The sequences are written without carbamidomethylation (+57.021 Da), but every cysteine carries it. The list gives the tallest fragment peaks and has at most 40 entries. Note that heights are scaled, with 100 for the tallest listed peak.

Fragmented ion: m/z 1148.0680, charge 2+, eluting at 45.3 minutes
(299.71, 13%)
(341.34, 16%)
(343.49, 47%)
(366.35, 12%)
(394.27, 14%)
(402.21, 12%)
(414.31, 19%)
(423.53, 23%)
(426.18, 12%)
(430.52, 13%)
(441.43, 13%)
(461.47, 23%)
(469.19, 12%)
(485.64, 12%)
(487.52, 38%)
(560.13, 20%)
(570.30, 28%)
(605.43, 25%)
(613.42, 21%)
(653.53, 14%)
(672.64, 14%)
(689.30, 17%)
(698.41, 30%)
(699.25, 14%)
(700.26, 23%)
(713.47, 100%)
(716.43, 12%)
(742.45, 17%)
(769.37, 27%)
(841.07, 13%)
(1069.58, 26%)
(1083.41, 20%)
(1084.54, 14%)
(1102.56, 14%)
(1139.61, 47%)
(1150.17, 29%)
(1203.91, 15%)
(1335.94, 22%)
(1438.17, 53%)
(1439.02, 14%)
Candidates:
  TGPAGGFQAAPHTAAPYSQAAPAR | 90%
PTMs: none; Molecular formula: C101H151N31O31; Calculated monoisotopic mass: 2294.1192 Da; Precursor error: +1.0 ppm; Matched intensity: 35%; Backbone bonds with an ion: 10 of 23; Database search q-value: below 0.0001; From protein: Rabphilin-3A (Rph3a, P47708); Organism: Mus musculus; Measured neutral mass: 2294.121 Da; Order not shown by the fragments: T1-G6, F7-Q8, P11-H12, P16-S18, P22-R24
Annotated peaks:
y3: 343.49
b5-H2O: 366.35
y4: 414.31
b6-H2O: 423.53
b6: 441.43
y5: 485.64
y6: 613.42
b8-H2O: 698.41
b8-H2O M+1: 699.25
b8: 716.43
y11: 1102.56
y12: 1203.91
b15: 1335.94
y14: 1438.17
y14 M+1: 1439.02

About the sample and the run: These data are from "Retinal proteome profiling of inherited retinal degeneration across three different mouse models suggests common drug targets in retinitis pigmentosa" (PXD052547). Organism of origin: Mus musculus. Sample details: material: retina; genotype: RhoP23H/WT heterozygous; health: retinitis pigmentosa model (autosomal dominant). Proteolysis: trypsin. Spectra from Orbitrap Fusion Lumos, fragmentation method HCD. Fragment masses are of low resolution, good to about 0.5 m/z.